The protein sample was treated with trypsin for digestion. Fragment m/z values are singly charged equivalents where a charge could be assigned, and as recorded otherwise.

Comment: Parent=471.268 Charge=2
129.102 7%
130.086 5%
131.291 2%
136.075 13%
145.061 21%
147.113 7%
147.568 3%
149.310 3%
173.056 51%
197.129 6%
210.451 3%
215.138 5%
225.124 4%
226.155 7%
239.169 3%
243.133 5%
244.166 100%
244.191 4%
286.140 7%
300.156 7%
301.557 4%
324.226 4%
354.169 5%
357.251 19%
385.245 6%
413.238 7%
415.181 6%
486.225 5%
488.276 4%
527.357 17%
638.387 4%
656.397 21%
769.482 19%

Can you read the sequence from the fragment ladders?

Precursor at m/z 471.268 and 2+, hence neutral mass 940.521 Da.

y series from the C-terminal end, starting value H2O + H+ (19.018):
y1 147.113: +128.095 = K
y2 244.166: +97.053 = P
y3 357.251: +113.085 = L/I
y5 527.357: +170.106 = a mass that would fit A + V, or G + L/I
y6 656.397: +129.040 = E
y7 769.482: +113.085 = L/I
From the final y ion to the full peptide (MH+): 172.05 = a mass that would fit D + G

We read the b series from the N-terminus, starting from a proton (1.007):
b(n) 173.056: +172.049 = a mass that would fit D + G
b(n) 286.140: +113.084 = L/I
b(n) 415.181: +129.041 = E
b(n) 486.225: +71.044 = A

b 486.225 plus y 357.251 differs from the neutral mass plus two protons by 99.06 = V

That gives [gap 172.049]LEAVLPK; these steps do not settle the rest. Any L could be I.

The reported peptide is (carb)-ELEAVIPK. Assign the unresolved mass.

(carb)-E weighs 172.048, for the gap of 172.049.
The peptide's calculated mass is 940.523 Da.

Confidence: 0.90
Matched peaks: 244.166 y2, 173.056 b1, 656.397 y6, 145.061 a1, 769.482 y7, 357.251 y3, 527.357 y5, 226.155 y2-H2O, 147.113 y1, 413.238 int LEAV, 129.102 y1-H2O, 300.156 int EAV, 286.140 b2, 385.245 y7^2, 415.181 b3, 243.133 int LE, 215.138 int LE-CO, 486.225 b4, 130.086 y1-NH3, 638.387 y6-H2O, 225.124 int LE-H2O